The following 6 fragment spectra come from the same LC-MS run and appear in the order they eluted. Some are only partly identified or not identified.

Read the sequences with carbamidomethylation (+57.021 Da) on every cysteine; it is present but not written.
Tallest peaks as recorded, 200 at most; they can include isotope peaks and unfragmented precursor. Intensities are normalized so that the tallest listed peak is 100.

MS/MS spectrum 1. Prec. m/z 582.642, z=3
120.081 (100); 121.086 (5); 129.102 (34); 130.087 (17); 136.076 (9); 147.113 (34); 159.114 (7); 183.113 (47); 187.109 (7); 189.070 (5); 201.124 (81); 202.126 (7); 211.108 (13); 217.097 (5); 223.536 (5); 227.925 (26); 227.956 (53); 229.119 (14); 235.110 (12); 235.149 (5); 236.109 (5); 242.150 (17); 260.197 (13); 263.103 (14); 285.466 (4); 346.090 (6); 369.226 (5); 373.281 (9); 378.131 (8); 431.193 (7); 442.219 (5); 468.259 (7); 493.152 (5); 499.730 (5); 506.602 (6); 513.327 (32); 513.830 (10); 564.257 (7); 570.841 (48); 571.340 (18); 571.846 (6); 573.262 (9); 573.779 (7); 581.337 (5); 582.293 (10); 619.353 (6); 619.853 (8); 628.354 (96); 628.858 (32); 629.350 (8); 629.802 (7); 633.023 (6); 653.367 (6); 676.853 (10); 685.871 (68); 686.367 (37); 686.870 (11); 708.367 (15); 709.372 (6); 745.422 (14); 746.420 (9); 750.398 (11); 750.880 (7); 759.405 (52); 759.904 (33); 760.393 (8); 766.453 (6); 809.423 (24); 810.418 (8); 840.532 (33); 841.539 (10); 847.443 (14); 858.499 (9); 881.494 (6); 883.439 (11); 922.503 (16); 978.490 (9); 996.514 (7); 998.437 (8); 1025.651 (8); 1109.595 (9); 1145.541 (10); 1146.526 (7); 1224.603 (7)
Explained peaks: 120.081 = immonium F; 121.086 = immonium F M+1; 129.102 = y1-H2O; 130.087 = y1-NH3; 147.113 = y1; 201.124 = a2; 202.126 = a2 M+1; 211.108 = b2-H2O; 229.119 = b2; 235.110 = int FD-CO; 260.197 = y2; 263.103 = int FD; 346.090 = int DN[Deamidated]D; 373.281 = y3; 378.131 = int FDN[Deamidated]; 468.259 = int PRVD; 506.602 = y13³⁺; 513.327 = y9²⁺; 513.830 = y9²⁺ M+1; 570.841 = y10²⁺; 571.340 = y10²⁺ M+1; 571.846 = y10²⁺ M+2; 581.337 = int PRVDI; 619.353 = y11-H2O²⁺; 619.853 = y11-H2O²⁺ M+1; 628.354 = y11²⁺; 628.858 = y11²⁺ M+1; 629.802 = b11²⁺; 685.871 = y12²⁺; 686.367 = y12²⁺ M+1; 686.870 = y12²⁺ M+2; 750.398 = y13-H2O²⁺; 750.880 = y13-NH3²⁺; 759.405 = y13²⁺; 759.904 = y13²⁺ M+1; 840.532 = y7; 841.539 = y7 M+1; 1025.651 = y9
Match: EVFDN[Deamidated]DGKPRVDILK
Match probability: 99%
Close rivals: none close
Matched intensity: 65%
Precursor neutral mass: 1744.904 Da

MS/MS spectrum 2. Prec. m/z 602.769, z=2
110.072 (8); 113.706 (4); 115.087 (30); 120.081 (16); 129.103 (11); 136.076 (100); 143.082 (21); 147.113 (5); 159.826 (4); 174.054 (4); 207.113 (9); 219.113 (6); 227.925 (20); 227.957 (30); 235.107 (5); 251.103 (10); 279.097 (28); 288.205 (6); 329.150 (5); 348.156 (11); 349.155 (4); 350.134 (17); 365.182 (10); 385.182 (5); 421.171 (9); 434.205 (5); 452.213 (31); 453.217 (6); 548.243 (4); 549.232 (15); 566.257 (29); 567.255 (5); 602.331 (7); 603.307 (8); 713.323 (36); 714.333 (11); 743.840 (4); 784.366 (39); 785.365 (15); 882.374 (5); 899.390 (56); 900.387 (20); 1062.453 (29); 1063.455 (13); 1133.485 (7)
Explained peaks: 115.087 = a2; 120.081 = immonium F; 129.103 = y1-H2O; 136.076 = immonium Y; 143.082 = b2; 147.113 = y1; 207.113 = int AY-CO; 219.113 = int AF; 235.107 = int AY; 251.103 = int YD-CO; 279.097 = int YD; 348.156 = y2-NH3; 350.134 = int AYD; 365.182 = y2; 421.171 = b4; 434.205 = y3-H2O; 452.213 = y3; 453.217 = y3 M+1; 548.243 = y4-H2O; 549.232 = y4-NH3; 566.257 = y4; 713.323 = y5; 784.366 = y6; 785.365 = y6 M+1; 882.374 = y7-NH3; 899.390 = y7; 900.387 = y7 M+1; 1062.453 = y8; 1063.455 = y8 M+1; 1133.485 = y9
Match: AAYDAFNSW[Dioxidation]K
Match probability: 90%
Close rivals: none close
Matched intensity: 83%
Precursor neutral mass: 1203.523 Da

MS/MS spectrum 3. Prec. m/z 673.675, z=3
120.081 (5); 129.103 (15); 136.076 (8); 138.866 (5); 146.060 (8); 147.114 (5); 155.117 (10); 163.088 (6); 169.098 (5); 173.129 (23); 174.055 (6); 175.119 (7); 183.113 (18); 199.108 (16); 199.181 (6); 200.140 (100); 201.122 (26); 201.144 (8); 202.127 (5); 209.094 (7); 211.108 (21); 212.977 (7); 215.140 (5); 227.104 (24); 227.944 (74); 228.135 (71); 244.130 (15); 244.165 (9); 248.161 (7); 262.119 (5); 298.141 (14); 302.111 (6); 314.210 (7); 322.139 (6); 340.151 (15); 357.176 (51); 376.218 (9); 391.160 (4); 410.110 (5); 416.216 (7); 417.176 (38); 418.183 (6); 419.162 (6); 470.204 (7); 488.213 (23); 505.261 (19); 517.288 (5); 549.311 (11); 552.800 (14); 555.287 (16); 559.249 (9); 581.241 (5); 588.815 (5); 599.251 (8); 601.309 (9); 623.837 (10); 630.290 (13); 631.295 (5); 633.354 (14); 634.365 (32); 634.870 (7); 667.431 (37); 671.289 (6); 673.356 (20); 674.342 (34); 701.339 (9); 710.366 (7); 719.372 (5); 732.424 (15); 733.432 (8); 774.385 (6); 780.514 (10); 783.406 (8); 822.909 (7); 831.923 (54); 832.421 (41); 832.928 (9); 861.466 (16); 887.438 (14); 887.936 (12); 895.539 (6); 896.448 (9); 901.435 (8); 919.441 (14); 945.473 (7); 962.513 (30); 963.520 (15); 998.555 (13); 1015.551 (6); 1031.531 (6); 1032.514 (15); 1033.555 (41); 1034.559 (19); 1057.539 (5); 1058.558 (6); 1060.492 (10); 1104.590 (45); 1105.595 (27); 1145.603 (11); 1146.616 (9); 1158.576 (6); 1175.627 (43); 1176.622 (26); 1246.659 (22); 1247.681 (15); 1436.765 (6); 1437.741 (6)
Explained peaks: 129.103 = y1-H2O; 147.114 = y1; 199.108 = int EP-CO; 200.140 = a2; 201.144 = a2 M+1; 209.094 = int EP-H2O; 211.108 = b2-NH3; 227.104 = int EP; 228.135 = b2; 244.130 = y4-H2O²⁺; 248.161 = y2; 262.119 = int W[Trp->Kynurenin]A; 340.151 = b3-NH3; 357.176 = b3; 376.218 = y3; 391.160 = int EW[Trp->Kynurenin]A; 417.176 = int PEW[Trp->Kynurenin]; 418.183 = int PEW[Trp->Kynurenin] M+1; 488.213 = int PEW[Trp->Kynurenin]A; 505.261 = y4; 517.288 = y9²⁺; 552.800 = y10²⁺; 559.249 = int PEW[Trp->Kynurenin]AA; 623.837 = y12²⁺; 630.290 = int PEW[Trp->Kynurenin]AAA; 631.295 = int PEW[Trp->Kynurenin]AAA M+1; 633.354 = y5; 710.366 = y13-NH3²⁺; 732.424 = y6; 733.432 = y6 M+1; 774.385 = y14-H2O²⁺; 783.406 = y14²⁺; 822.909 = y15-H2O²⁺; 831.923 = y15²⁺; 832.421 = y15²⁺ M+1; 832.928 = y15²⁺ M+2; 861.466 = y7; 887.438 = y16-H2O²⁺; 887.936 = y16-H2O²⁺ M+1; 896.448 = y16²⁺; 945.473 = y8-NH3; 962.513 = y8; 963.520 = y8 M+1; 1015.551 = y9-H2O; 1033.555 = y9; 1034.559 = y9 M+1; 1104.590 = y10; 1105.595 = y10 M+1; 1175.627 = y11; 1176.622 = y11 M+1; 1246.659 = y12; 1436.765 = y13
Match: NLEPEW[Trp->Kynurenin]AAAATEVKEQTK
Match probability: 85%
Close rivals: none of these 15%
Matched intensity: 62%
Precursor neutral mass: 2018.003 Da

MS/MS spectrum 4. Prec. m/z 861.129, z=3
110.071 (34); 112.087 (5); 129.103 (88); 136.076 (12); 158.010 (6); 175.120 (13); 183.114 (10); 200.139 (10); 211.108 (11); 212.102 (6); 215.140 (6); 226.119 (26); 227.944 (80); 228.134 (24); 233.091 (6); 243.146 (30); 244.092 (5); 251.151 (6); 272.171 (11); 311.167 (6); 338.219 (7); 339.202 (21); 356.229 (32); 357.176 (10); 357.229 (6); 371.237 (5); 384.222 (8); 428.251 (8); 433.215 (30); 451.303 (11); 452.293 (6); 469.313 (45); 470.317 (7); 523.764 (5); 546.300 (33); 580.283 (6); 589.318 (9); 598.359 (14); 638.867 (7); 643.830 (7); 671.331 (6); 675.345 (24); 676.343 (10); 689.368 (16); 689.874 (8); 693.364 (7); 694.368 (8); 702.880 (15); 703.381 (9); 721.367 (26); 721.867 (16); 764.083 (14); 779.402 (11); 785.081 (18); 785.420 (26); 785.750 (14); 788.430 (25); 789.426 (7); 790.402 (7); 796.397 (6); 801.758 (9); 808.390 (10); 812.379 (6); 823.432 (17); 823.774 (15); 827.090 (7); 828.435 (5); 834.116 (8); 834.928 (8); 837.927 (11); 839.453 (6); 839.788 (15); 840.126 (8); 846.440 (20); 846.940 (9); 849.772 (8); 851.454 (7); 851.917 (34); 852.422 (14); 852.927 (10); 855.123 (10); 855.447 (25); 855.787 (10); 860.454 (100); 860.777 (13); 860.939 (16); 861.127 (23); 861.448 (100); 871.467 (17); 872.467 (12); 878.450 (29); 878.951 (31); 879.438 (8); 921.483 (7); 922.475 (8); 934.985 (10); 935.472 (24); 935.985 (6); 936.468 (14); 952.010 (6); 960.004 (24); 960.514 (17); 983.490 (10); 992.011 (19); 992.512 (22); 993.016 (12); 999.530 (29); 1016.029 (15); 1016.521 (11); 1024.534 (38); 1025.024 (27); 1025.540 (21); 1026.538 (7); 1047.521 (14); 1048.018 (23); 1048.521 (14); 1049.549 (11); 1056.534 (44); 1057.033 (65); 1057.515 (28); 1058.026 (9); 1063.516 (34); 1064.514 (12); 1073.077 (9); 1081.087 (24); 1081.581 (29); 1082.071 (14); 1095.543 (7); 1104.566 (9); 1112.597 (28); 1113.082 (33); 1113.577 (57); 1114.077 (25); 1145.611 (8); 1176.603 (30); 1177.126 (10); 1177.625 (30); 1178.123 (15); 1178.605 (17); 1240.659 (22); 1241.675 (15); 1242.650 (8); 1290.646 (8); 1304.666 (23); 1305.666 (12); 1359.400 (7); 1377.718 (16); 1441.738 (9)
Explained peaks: 110.071 = immonium H; 112.087 = immonium R-NH3; 175.120 = y1; 200.139 = a2; 211.108 = b2-NH3; 228.134 = b2; 243.146 = int NK; 244.092 = int EN; 251.151 = int LH; 338.219 = b3-H2O; 339.202 = b3-NH3; 356.229 = b3; 357.176 = int IEN; 357.229 = b3 M+1; 428.251 = int ISNL; 433.215 = y4; 451.303 = b4-H2O; 452.293 = b4-NH3; 469.313 = b4; 470.317 = b4 M+1; 546.300 = y5; 580.283 = y10-NH3²⁺; 598.359 = b5; 638.867 = b11²⁺; 643.830 = y11-H2O²⁺; 675.345 = y6; 676.343 = y6 M+1; 689.368 = y12-CH4SO²⁺; 689.874 = y12-CH4SO²⁺ M+1; 694.368 = b12-NH3²⁺; 702.880 = b12²⁺; 703.381 = b12²⁺ M+1; 721.367 = y12²⁺; 721.867 = y12²⁺ M+1; 785.081 = y20³⁺; 785.420 = y20³⁺ M+1; 785.750 = y20³⁺ M+2; 788.430 = y7; 789.426 = y7 M+1; 834.928 = y14²⁺; 855.123 = precursor-NH3³⁺; 871.467 = y8-CH4SO; 872.467 = y8-CH4SO M+1; 878.450 = y15²⁺; 878.951 = y15²⁺ M+1; 934.985 = y16²⁺; 935.472 = y8; 936.468 = y8 M+1; 983.490 = y17-NH3²⁺; 992.011 = y17²⁺; 992.512 = y17²⁺ M+1; 993.016 = y17²⁺ M+2; 999.530 = y9-CH4SO; 1024.534 = y18-CH4SO²⁺; 1047.521 = y18-H2O²⁺; 1048.018 = y18-NH3²⁺; 1048.521 = y18-NH3²⁺ M+1; 1056.534 = y18²⁺; 1057.033 = y18²⁺ M+1; 1063.516 = y9; 1064.514 = y9 M+1; 1104.566 = y19-NH3²⁺; 1113.082 = y19²⁺; 1113.577 = y19²⁺ M+1; 1114.077 = y19²⁺ M+2; 1176.603 = y10; 1177.126 = y20²⁺; 1177.625 = y20²⁺ M+1; 1178.123 = y20²⁺ M+2; 1304.666 = y11; 1305.666 = y11 M+1; 1441.738 = y12
Match: INKIENISNLHQLQM[Oxidation]LELGSNR selected as M+1
Match probability: 99%
Close rivals: none close
Matched intensity: 52%
Precursor neutral mass: 2580.365 Da (M+1 peak)

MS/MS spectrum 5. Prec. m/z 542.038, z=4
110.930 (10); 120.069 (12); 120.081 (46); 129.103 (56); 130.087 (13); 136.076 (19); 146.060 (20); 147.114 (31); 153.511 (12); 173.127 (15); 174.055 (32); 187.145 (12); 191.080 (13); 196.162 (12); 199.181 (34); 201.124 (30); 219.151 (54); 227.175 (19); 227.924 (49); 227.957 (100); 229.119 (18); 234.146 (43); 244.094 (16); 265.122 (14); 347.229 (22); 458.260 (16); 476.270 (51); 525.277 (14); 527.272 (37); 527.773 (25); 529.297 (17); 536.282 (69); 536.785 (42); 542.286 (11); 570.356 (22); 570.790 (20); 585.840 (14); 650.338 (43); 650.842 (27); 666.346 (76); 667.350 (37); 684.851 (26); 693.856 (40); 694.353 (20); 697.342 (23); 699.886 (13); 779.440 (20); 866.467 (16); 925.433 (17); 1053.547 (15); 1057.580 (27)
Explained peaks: 120.081 = immonium F; 129.103 = y1-H2O; 130.087 = y1-NH3; 147.114 = y1; 173.127 = int SL-CO; 201.124 = int SL; 219.151 = a2; 229.119 = int ID; 234.146 = y2; 244.094 = int GDA; 347.229 = y3; 458.260 = y4-H2O; 476.270 = y4; 527.272 = b10-H2O²⁺; 527.773 = b10-H2O²⁺ M+1; 536.282 = b10²⁺; 536.785 = b10²⁺ M+1; 650.338 = b12²⁺; 650.842 = b12²⁺ M+1; 666.346 = y5; 667.350 = y5 M+1; 684.851 = b13-H2O²⁺; 693.856 = b13²⁺; 694.353 = b13²⁺ M+1; 779.440 = y6; 866.467 = y7; 1053.547 = b10-H2O
Match: FVKGDARPAEIDSLW[Trp->Kynurenin]EISK
Match probability: 40%
Close rivals: none of these 60%
Precursor neutral mass: 2164.123 Da

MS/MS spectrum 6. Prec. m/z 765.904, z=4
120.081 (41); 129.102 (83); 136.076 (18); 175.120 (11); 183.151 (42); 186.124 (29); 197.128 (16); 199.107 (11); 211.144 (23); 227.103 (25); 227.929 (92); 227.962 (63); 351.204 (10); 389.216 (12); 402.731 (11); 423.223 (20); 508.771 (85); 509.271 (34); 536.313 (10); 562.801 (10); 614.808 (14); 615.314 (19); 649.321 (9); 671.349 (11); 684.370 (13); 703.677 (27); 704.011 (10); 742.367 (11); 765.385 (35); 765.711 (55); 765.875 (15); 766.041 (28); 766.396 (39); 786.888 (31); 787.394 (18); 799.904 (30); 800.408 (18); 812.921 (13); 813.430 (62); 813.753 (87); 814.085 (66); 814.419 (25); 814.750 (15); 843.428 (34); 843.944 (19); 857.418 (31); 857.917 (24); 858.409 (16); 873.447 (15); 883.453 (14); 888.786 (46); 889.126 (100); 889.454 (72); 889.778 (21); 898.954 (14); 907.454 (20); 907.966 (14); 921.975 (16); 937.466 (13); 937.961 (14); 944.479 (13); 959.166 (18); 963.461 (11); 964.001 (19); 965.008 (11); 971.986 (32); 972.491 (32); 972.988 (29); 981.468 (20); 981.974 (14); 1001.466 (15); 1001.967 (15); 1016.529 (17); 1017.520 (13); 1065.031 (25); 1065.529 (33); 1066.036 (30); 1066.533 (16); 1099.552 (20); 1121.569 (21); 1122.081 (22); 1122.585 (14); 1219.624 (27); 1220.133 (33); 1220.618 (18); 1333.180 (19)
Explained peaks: 175.120 = y1; 186.124 = b2; 351.204 = b7-H2O²⁺; 402.731 = y7²⁺; 423.223 = int PEPV; 508.771 = y9²⁺; 509.271 = y9²⁺ M+1; 536.313 = int PEPVL; 614.808 = y11²⁺; 615.314 = y11²⁺ M+1; 671.349 = y12²⁺; 799.904 = y15²⁺; 800.408 = y15²⁺ M+1; 813.430 = y22³⁺; 857.418 = y16²⁺; 857.917 = y16²⁺ M+1; 888.786 = y24³⁺; 889.126 = y24³⁺ M+1; 889.454 = y24³⁺ M+2; 963.461 = y18-NH3²⁺; 971.986 = y18²⁺; 972.491 = y18²⁺ M+1; 972.988 = y18²⁺ M+2; 1016.529 = y9; 1065.031 = y19²⁺; 1065.529 = y19²⁺ M+1; 1066.036 = y19²⁺ M+2; 1066.533 = y19²⁺ M+3; 1121.569 = y20²⁺; 1219.624 = y22²⁺; 1220.133 = y22²⁺ M+1
Match: GKPLPEPVLWTKDGAELPDPDRMVVSGR selected as M+1
Match probability: 90%
Close rivals: none close
Matched intensity: 41%
Precursor neutral mass: 3059.587 Da (M+1 peak)

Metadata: Species listed for the study: Mus musculus and Heterocephalus glaber. Sample details: extract: in-gel tryptic digest. The digestion used trypsin. Precursors were fragmented using HCD; instrument: Orbitrap Exploris 480.